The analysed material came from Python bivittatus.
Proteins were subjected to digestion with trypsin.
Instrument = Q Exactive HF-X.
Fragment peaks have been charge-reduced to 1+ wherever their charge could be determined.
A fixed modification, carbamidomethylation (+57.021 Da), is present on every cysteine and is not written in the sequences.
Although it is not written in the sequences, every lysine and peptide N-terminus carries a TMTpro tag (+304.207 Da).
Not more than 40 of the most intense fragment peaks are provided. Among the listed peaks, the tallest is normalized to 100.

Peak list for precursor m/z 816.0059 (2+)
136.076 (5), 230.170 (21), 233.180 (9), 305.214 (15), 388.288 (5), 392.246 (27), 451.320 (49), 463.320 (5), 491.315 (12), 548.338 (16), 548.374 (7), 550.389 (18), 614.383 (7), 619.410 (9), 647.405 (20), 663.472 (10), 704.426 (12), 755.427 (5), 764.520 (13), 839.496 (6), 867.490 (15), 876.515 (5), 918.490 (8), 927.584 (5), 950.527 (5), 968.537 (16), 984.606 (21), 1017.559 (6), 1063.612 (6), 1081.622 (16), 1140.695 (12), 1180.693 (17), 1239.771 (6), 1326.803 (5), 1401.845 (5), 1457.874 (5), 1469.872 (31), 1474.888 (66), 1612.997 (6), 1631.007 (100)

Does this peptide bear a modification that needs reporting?
No, nothing to report.

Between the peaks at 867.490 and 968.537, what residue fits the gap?
The residue mass of threonine (T) is 101.048, which matches the gap of 101.047.

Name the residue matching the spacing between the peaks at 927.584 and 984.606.
The two peaks differ by 57.022; this matches glycine (G), residue mass 57.021.

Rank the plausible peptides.
SVGVGYTLVK
Confidence: near certain, 99%

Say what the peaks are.
- 1631.007: prec
- 451.320: y1
- 392.246: b1
- 984.606: y6
- 647.405: b4
- 550.389: y2
- 1180.693: b9
- 548.338: b3
- 968.537: b7
- 1081.622: b8
- 305.214: cleaved tag
- 867.490: b6
- 764.520: y4
- 1140.695: y8
- 491.315: b2
- 704.426: b5
- 663.472: y3
- 619.410: a4
- 1239.771: y9
- 1063.612: b8-H2O
- 839.496: a6
- 927.584: y5
- 950.527: b7-H2O
- 463.320: a2
- 136.076: imm Y

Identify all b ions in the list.
b1, b2, b3, b4, b5, b6, b7, b8 and b9.